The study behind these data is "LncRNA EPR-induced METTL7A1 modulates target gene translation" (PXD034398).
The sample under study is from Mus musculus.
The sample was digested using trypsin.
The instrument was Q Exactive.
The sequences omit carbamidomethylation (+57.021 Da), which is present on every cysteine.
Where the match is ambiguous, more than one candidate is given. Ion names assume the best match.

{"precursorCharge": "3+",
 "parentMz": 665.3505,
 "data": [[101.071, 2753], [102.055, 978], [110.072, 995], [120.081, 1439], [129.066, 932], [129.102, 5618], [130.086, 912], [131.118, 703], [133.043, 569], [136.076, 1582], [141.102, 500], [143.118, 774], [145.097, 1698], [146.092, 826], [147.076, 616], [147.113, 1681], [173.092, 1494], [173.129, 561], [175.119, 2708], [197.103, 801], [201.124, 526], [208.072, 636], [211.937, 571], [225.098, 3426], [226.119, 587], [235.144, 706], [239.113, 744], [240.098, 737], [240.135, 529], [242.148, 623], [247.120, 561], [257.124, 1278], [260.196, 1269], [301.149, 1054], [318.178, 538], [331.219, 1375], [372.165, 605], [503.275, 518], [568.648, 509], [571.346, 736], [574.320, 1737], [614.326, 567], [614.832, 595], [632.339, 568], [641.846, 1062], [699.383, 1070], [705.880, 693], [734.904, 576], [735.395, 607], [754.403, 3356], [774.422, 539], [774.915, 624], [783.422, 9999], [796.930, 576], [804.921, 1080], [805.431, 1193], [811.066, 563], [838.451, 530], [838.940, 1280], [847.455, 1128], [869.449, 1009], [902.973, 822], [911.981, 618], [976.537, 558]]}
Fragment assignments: 175.119 y1; 331.219 y2; 614.326 y11^2+; 699.383 y13^2+; 734.904 y14^2+; 783.422 y15^2+; 847.455 y16^2+; 173.092 b2; 301.149 b3; 838.451 b9; 774.422 y15-18^2+; 774.915 y15-17^2+; 838.940 y16-17^2+; 902.973 y17-17^2+; 145.097 a2; 226.119 int. PAG; 242.148 int. AGL; 101.071 imm. Q; 102.055 imm. E; 614.832 y11^2+ isotope
Assignment: TAQQPAGLALENVASPDRR - 99%
Formula: C83H140N28O29
Monoisotopic mass: 1993.0341 Da
Intensity explained: 40%
Taxon: Mus musculus
Order not fixed by the main ion series: T1-A2, G7-L8, L10-D17